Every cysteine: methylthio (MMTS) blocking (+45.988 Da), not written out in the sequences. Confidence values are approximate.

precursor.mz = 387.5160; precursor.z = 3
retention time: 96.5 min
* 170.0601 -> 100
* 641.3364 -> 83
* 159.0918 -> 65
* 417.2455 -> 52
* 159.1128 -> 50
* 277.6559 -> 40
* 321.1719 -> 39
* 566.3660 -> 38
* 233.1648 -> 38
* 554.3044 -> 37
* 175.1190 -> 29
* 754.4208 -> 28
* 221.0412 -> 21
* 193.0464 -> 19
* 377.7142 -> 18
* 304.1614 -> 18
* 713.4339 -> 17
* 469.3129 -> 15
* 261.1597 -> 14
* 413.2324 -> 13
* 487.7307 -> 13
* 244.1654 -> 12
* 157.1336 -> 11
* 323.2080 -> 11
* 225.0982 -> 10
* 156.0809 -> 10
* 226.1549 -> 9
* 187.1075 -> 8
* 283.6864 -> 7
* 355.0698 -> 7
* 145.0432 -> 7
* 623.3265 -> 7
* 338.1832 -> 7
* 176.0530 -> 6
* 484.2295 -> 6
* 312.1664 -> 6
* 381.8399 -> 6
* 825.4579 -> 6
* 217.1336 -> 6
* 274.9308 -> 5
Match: WCALSHLER, 0.99
Elemental formula: C50H77N15O13S2; Calculated mass: 1159.5267 Da; Precursor mass error: -0.4 ppm; Intensity explained: 58%; Bonds covered: 8 of 8; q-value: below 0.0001; Order taken from the database: none
Fragment assignments:
imm(W) 159.0918
y1+ 175.1190
int(CA-CO) 193.0464
int(CA) 221.0412
int(SH) 225.0982
y4++ 277.6559
y2+ 304.1614
y5-H2O++ 312.1664
y5++ 321.1719
int(LSH) 338.1832
y6++ 377.7142
parent-NH3+++ 381.8399
y7++ 413.2324
y3+ 417.2455
y8++ 487.7307
y4+ 554.3044
y5-H2O+ 623.3265
y5+ 641.3364
y6+ 754.4208
y7+ 825.4579

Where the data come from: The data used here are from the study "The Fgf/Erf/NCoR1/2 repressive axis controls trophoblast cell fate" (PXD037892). The biological material was derived from Mus musculus. Sample conditions: strain: TSGFP trophoblast stem cell line; material: trophoblast stem cells; genotype: Tbl1x-3xFlag overexpression; treatment: PD0325901; dose: 3 µM; extract: anti-FLAG co-immunoprecipitation of nuclear extract, on-bead digest; method: Orbitrap Fusion Lumos. Protease: trypsin. MS2 fragmentation method: HCD.